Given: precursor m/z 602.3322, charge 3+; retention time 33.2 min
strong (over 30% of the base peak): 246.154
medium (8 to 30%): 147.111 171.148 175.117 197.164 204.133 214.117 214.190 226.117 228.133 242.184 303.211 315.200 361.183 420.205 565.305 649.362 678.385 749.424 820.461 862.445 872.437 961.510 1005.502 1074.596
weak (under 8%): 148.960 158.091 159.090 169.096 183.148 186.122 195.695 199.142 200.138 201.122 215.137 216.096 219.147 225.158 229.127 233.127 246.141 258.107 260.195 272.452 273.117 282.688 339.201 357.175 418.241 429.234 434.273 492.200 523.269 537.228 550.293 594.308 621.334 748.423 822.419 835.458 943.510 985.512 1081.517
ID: TGGLNKVDSIAAIFDRK
Conf.: secure, 99%
Theoretical neutral mass: 1803.9843 Da
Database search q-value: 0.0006
Taxon: Flavobacterium johnsoniae
Precursor neutral mass: 1803.975 Da
Residues the ladder does not order: T1-G3, L4-S9
Peak annotations: 147.111: y1 +K, 303.211: y2 +R, 418.241: y3 +D, 565.305: y4 +F, 678.385: y5 +I, 749.424: y6 +A, 820.461: y7 +A, 216.096: b3 +TGG, 872.437: b9, 985.512: b10 +I, 228.133: int(GGL)

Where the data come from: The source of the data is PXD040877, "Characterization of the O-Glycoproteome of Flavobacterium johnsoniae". The sample derives from Flavobacterium johnsoniae UW101. Digested with trypsin. The data come from Orbitrap Fusion Lumos.